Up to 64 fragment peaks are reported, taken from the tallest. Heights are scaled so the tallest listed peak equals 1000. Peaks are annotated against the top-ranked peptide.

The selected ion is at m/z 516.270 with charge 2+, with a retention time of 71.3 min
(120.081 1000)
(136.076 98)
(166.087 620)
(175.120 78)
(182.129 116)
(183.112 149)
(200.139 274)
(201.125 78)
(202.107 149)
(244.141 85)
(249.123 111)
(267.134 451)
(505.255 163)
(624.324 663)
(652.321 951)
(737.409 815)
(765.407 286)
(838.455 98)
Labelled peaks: 166.087 y1 +F | 267.134 y2 +T | 244.141 b2 +SR | 505.255 b5 +GFG | 652.321 b6 +F | 765.407 b7 +I | 249.123 y2-H2O | 624.324 a6 | 737.409 a7 | 120.081 imm F
Top hit: SRGFGFITF (0.99)
Formula: C50H70N12O12
Calculated mass: 1030.5236 Da
Backbone bonds with an ion: 5 of 8
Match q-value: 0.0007
Observed mass: 1030.525 Da
Termini: one end was not made by the enzyme
Order not shown by the fragments: S1-R2, G3-G5

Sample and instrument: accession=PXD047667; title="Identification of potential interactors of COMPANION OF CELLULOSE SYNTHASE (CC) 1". Taxon: Arabidopsis thaliana. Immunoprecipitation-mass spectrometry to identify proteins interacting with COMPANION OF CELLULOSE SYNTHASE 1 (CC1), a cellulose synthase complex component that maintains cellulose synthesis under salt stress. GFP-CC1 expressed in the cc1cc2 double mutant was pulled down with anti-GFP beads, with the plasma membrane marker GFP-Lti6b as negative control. Protease for the digest: trypsin. Spectra were recorded on Q Exactive HF using HCD fragmentation.